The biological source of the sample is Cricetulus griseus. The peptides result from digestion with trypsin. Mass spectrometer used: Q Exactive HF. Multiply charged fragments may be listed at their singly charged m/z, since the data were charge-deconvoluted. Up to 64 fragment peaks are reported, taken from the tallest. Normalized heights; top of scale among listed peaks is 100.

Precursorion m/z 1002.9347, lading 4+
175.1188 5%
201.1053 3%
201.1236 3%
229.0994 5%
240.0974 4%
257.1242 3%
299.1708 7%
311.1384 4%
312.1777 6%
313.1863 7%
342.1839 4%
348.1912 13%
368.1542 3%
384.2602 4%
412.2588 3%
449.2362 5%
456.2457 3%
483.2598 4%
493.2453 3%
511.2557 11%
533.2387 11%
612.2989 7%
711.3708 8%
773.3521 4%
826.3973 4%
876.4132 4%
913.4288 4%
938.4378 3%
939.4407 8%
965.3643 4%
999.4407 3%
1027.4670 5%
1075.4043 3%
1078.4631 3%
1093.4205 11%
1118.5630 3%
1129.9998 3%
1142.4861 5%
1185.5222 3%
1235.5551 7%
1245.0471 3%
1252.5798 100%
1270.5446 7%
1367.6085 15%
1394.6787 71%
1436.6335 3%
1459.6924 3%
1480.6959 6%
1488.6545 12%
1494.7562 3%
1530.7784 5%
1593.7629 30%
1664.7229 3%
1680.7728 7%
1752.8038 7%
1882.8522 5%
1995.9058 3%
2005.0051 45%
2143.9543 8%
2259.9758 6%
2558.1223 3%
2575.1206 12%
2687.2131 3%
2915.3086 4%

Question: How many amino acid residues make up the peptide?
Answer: A total of 34 residues.

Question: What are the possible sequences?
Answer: GTMC(+57.02)MQQQQPMLSTQDFNMAAEIDPQNSDVYHHR
Conf.: 0.99

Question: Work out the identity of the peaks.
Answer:
175.1188: y1
201.1053: int. PM-CO
201.1236: int. LS
229.0994: int. PM
257.1242: int. QQ
312.1777: y2
342.1839: int. PML
449.2362: y3
612.2989: y4
711.3708: y5
826.3973: y6
876.4132: y15²⁺
913.4288: y7
965.3643: b8
1027.4670: y8
1075.4043: b9-H2O
1093.4205: b9
1129.9998: y19²⁺
1185.5222: y20-NH3²⁺
1235.5551: y10-NH3
1252.5798: y10
1367.6085: y11
1480.6959: y12
1680.7728: y14
1882.8522: y16
2143.9543: y18
2558.1223: y22-NH3
2575.1206: y22

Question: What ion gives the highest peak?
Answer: Assignment for m/z 1252.5798: y10, i.e. the last 10 residues (PQNSDVYHHR), charge 1+.

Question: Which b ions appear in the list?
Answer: b8 and b9.